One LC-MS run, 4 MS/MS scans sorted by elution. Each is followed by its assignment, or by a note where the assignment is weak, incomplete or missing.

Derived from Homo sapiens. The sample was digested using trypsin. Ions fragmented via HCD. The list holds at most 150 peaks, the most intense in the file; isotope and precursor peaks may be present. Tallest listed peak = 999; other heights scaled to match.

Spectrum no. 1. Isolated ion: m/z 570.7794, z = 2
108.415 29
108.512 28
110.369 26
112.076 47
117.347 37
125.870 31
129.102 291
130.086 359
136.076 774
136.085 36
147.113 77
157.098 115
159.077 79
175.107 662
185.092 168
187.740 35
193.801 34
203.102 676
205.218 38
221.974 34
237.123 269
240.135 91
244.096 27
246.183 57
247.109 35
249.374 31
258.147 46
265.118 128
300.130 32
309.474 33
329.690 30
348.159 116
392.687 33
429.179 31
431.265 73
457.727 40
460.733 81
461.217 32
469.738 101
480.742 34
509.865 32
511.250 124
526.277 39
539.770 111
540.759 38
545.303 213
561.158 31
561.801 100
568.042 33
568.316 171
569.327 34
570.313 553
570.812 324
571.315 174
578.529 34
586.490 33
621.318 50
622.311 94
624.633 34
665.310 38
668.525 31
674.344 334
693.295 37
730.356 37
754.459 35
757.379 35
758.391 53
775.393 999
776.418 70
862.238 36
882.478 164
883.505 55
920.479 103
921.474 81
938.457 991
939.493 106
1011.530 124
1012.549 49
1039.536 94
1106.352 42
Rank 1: TTYTENGQVK
Probability correct: 99%
Mods: none | Elemental formula: C48H77N13O19 | Order not shown by the fragments: G7-Q8
Matched peaks: 129.102: y1-H2O+, 130.086: y1-NH3+, 136.076: Imm-Y, 147.113: y1+, 175.107: a2+, 185.092: b2-H2O+, 203.102: b2+, 237.123: internal TY-CO, 246.183: y2+, 247.109: internal TY-H2O, 265.118: internal TY, 300.130: internal NGQ, 348.159: b3-H2O+, 431.265: y4+, 461.217: y8-NH3++, 469.738: y8++, 511.250: y9-H2O++, 545.303: y5+, 674.344: y6+, 757.379: y7-H2O+, 775.393: y7+, 938.457: y8+

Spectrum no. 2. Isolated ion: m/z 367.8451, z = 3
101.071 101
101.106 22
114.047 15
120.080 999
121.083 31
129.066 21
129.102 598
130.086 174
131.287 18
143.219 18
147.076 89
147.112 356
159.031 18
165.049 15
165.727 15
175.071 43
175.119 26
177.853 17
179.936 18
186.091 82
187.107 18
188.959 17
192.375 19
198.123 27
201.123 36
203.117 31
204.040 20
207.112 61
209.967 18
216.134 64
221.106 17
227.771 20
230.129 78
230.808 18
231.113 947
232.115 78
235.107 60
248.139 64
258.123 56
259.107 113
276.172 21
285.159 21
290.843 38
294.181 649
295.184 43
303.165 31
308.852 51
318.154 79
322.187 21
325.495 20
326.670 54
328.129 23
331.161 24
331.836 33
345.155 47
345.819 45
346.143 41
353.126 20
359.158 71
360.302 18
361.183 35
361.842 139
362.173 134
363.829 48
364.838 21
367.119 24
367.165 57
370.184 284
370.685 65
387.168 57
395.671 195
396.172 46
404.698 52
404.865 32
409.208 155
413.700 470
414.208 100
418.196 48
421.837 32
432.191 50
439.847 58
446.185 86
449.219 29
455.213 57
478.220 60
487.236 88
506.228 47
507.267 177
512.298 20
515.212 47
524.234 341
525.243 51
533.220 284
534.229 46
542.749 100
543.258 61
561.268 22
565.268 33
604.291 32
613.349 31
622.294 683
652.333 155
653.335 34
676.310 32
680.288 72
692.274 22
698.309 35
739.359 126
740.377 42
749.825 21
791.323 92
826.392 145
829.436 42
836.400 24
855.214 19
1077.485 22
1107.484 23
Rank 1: QFSSKDDFK
Probability correct: 99%
Mods: none | Elemental formula: C49H72N12O17 | Order not shown by the fragments: none
Matched peaks: 101.071: a1+, 101.106: Imm-K, 120.080: Imm-F, 121.083: Imm-F M+1, 129.102: y1-H2O+, 130.086: y1-NH3+, 147.076: internal SS-CO, 147.112: y1+, 175.071: internal SS, 198.123: internal SK-H2O, 207.112: internal FS-CO, 216.134: internal SK, 235.107: internal FS, 248.139: a2+, 258.123: b2-H2O+, 259.107: b2-NH3+, 276.172: y2-H2O+, 294.181: y2+, 295.184: y2+ M+1, 303.165: internal SSK, 318.154: y5-NH3++, 326.670: y5++, 331.161: internal SKD, 345.155: b3-H2O+, 346.143: b3-NH3+, 359.158: internal KDD, 361.183: y6-H2O++, 361.842: precursor-H2O+++, 362.173: precursor-H2O+++ M+1, 370.184: y6++, 370.685: y6++ M+1, 395.671: b7-H2O++, 396.172: b7-H2O++ M+1, 404.698: y7-H2O++, 409.208: y3+, 413.700: y7++, 418.196: internal SSKD, 432.191: b4-H2O+, 446.185: internal SKDD, 487.236: y8++, 506.228: y4-H2O+, 524.234: y4+, 561.268: b5-NH3+, 652.333: y5+, 653.335: y5+ M+1, 739.359: y6+, 791.323: b7-NH3+, 826.392: y7+

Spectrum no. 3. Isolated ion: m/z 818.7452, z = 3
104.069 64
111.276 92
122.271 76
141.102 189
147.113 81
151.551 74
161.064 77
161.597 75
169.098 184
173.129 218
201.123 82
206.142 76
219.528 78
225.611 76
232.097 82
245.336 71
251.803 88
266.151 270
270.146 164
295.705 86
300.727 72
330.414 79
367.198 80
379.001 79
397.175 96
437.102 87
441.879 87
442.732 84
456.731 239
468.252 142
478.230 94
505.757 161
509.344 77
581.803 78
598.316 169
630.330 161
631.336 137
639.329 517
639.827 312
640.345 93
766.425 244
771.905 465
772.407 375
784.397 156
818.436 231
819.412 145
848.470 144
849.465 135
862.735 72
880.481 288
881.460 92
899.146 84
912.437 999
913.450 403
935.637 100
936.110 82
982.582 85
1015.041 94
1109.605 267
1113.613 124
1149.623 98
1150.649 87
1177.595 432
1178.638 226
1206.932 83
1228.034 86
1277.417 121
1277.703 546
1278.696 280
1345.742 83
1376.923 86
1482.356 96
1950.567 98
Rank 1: SIM[Oxidation]IHWQPPAPATQNGQITGYK
Probability correct: 90%
Mods: oxidation on M3 | Elemental formula: C110H168N30O32S | Order not shown by the fragments: S1-I2, M3-W6, P8-A10, P11-N15, G16-I18, G20-Y21
Matched peaks: 147.113: y1+, 173.129: a2+, 201.123: b2+, 266.151: internal PPA, 270.146: internal PAT, 367.198: y3+, 456.731: b7++, 468.252: y4+, 581.803: y11-H2O++, 630.330: y12-H2O++, 639.329: y12++, 639.827: y12++ M+1, 766.425: y7+, 771.905: y15++, 772.407: y15++ M+1, 784.397: b6+, 912.437: b7+, 1177.595: b10+

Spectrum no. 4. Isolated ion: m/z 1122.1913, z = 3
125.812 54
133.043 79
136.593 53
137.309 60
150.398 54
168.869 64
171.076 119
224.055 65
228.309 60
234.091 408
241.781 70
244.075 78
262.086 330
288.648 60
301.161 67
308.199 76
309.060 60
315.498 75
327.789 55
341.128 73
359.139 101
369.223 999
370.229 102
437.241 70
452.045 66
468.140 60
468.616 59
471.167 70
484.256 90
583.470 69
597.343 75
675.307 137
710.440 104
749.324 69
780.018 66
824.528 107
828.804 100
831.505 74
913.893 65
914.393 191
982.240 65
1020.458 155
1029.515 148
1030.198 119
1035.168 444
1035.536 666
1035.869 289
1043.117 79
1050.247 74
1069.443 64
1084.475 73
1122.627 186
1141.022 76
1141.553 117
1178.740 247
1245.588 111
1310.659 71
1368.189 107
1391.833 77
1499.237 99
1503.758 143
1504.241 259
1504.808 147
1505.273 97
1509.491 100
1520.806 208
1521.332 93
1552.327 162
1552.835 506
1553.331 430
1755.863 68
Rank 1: C[Carbamidomethyl]TPPIEASQC[Carbamidomethyl]HEAEM[Oxidation]TDNVNQLLLLDPPR
Probability correct: 60%
Matched peaks: 133.043: a1+, 234.091: a2+, 244.075: b2-H2O+, 262.086: b2+, 308.199: internal PPI, 341.128: b3-H2O+, 359.139: b3+, 369.223: y3+, 370.229: y3+ M+1, 437.241: internal PPIE, 484.256: y4+, 597.343: y5+, 1035.168: y27+++